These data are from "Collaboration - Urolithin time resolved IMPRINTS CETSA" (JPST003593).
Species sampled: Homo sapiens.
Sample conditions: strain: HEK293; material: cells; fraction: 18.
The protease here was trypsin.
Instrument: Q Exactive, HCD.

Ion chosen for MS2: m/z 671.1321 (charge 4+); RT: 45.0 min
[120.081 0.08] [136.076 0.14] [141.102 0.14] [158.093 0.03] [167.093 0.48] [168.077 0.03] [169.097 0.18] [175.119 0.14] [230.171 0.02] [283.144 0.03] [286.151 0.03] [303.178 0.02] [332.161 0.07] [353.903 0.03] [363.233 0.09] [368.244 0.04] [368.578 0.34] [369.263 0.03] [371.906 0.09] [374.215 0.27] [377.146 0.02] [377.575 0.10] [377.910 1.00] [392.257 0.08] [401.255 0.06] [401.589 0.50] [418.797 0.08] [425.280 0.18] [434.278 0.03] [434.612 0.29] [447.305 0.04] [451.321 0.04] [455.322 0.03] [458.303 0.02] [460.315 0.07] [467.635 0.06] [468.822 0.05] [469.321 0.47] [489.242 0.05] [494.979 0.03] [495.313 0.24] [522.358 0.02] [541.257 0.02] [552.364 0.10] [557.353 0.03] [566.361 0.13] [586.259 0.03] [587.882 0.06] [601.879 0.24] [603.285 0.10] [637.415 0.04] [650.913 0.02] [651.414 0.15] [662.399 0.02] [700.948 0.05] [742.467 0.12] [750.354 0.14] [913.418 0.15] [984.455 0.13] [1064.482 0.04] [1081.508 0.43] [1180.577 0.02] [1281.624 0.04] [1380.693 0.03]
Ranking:
1. (tmtpro)-K(tmtpro)VTH(cam)AVVTVPAYFNDAQR: 0.90
PTMs: a TMTpro tag on the N-terminus, a TMTpro tag on K1 and carbamidomethylation on H4 | Calculated mass: 2680.4946 Da | Cleavages seen: 17 of 17 | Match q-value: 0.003
Fragment matches: 120.081 -> F immonium, 136.076 -> Y immonium, 141.102 -> int PA-CO, 158.093 -> y1-NH3, 169.097 -> int PA, 175.119 -> y1, 286.151 -> y2-NH3, 303.178 -> y2, 332.161 -> int PAY, 369.263 -> b1^2, 374.215 -> y3, 377.146 -> int FND, 377.910 -> b4^3, 401.589 -> b5^3, 418.797 -> b2^2, 434.612 -> b6^3, 460.315 -> b3-H2O^2, 467.635 -> b7^3, 469.321 -> b3^2, 489.242 -> y4, 541.257 -> y9^2, 557.353 -> b4-H2O^2, 566.361 -> b4^2, 586.259 -> y5-NH3, 601.879 -> b5^2, 603.285 -> y5, 651.414 -> b6^2, 700.948 -> b7^2, 742.467 -> b8-H2O^2, 750.354 -> y6, 913.418 -> y7, 984.455 -> y8, 1064.482 -> y9-NH3, 1081.508 -> y9, 1180.577 -> y10, 1281.624 -> y11, 1380.693 -> y12